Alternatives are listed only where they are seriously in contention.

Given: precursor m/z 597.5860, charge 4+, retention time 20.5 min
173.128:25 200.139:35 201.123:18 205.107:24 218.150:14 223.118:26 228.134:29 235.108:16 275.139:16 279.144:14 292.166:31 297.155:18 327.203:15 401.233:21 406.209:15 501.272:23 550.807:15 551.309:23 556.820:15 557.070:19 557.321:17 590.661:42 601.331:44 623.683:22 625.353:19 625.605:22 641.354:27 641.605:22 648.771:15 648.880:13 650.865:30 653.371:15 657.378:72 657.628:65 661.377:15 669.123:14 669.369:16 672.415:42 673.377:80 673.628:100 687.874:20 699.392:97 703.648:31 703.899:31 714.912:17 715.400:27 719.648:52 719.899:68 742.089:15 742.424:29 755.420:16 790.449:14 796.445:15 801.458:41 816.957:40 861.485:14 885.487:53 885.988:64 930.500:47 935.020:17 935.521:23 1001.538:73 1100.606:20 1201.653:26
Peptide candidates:
1) YKNLVHGFKVTVAEEGARGLAK | 99%
Molecular formula: C108H175N31O30
Error: +1.2 ppm
Intensity explained: 55%
Protein's organism: Drosophila melanogaster
Residues whose order the peaks leave open: G7-F8, G16-L20, A21-K22
Fragment matches: 200.139 (y2-H2O), 201.123 (y2-NH3), 218.150 (y2), 228.134 (internal-NL), 275.139 (b2-NH3), 292.166 (b2), 327.203 (internal-NLV), 401.233 (y8(2+)), 406.209 (b3), 501.272 (y10(2+)), 550.807 (y11(2+)), 556.820 (y21(4+)), 557.070 (y21(4+) isotope), 557.321 (y21(4+) 2nd isotope), 590.661 (y17(3+)), 601.331 (y12(2+)), 623.683 (y18(3+)), 650.865 (y13(2+)), 661.377 (y19(3+)), 672.415 (y7), 699.392 (y20(3+)), 714.912 (y14(2+)), 742.089 (y21(3+)), 742.424 (y21(3+) isotope), 755.420 (b6), 796.445 (precursor(3+)), 801.458 (y8), 816.957 (y16(2+)), 885.487 (y17(2+)), 885.988 (y17(2+) isotope), 930.500 (y9), 935.020 (y18(2+)), 935.521 (y18(2+) isotope), 1001.538 (y10), 1100.606 (y11), 1201.653 (y12)

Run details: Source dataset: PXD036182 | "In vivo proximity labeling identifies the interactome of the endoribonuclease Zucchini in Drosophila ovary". The specimen is from Drosophila melanogaster. Sample details: material: ovary; genotype: transgenic Zucchini-TurboID; treatment: bait: Zucchini-TurboID; extract: streptavidin-enriched biotinylated peptides. enzyme=trypsin. Recorded with HCD fragmentation (instrument: Orbitrap Eclipse).